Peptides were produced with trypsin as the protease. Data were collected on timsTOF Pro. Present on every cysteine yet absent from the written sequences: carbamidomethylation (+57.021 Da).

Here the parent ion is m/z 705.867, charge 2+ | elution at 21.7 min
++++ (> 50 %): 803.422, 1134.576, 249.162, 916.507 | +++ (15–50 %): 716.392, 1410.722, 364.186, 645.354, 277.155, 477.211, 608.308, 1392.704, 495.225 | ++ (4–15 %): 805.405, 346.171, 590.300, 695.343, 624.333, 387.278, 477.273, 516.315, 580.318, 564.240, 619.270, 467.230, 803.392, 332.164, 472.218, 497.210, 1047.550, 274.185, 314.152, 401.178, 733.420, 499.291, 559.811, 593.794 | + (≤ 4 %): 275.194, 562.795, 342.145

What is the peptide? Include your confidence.
YLSMLSAEELVR - 99%

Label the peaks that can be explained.
249.162 a2; 274.185 y2; 277.155 b2; 314.152 int LSM-18; 332.164 int LSM; 346.171 b3-18; 364.186 b3; 387.278 y3; 467.230 a4; 477.211 b4-18; 495.225 b4; 499.291 y4-17; 516.315 y4; 580.318 a5; 590.300 b5-18; 608.308 b5; 624.333 y11^2; 645.354 y5; 695.343 b6; 716.392 y6; 803.422 y7; 916.507 y8; 1047.550 y9; 1134.576 y10; 1410.722 precursor

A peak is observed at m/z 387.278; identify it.
That's y3 at m/z 387.278, in other words the last 3 residues (LVR), charge 1+.